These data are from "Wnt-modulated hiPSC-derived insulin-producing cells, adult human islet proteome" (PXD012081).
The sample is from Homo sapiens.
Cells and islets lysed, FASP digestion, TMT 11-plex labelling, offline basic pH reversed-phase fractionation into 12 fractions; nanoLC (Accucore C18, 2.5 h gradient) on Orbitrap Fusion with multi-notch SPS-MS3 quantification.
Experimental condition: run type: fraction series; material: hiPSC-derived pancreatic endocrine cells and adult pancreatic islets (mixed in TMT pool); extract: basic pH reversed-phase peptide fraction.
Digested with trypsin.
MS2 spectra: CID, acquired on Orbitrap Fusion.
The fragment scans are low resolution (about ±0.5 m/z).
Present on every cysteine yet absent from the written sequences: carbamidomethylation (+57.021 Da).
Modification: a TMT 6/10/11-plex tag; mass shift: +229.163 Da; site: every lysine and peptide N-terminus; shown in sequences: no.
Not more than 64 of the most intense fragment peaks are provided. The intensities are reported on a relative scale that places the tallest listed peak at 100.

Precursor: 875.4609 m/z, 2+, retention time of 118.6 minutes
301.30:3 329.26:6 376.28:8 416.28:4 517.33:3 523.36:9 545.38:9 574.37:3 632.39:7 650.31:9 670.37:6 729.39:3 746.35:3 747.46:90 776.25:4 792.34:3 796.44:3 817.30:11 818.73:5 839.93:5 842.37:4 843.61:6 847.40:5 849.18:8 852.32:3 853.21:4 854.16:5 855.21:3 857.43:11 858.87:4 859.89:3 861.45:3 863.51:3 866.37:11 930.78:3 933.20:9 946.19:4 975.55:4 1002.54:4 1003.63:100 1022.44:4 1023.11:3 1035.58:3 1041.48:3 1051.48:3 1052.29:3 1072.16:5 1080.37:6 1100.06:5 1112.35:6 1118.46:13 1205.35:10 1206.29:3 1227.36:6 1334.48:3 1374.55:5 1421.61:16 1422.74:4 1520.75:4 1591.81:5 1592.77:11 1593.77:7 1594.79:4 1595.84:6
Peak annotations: a1 at 301.30, b1 at 329.26, y1 at 376.28, b2 at 416.28, a3 at 517.33, y2 at 523.36, b3 at 545.38, b4 at 632.39, y3 at 670.37, b5-H2O at 729.39, b5 at 747.46, y4 at 817.30, precursor-H2O++ at 866.37, b7 at 933.20, y6 at 1003.63, b8 at 1080.37, y7 at 1118.46, y8 at 1205.35, y8 iso1 at 1206.29, b9 at 1227.36, y9 at 1334.48, b10 at 1374.55, y10 at 1421.61, y10 iso1 at 1422.74
Shortlist:
1. VSESN[Deamidated]GEFFFK (99%)
Modified residues: deamidation on N5
Precursor error: +2.6 ppm
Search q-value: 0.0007
Taxon: Homo sapiens
Precursor neutral mass: 1748.907 Da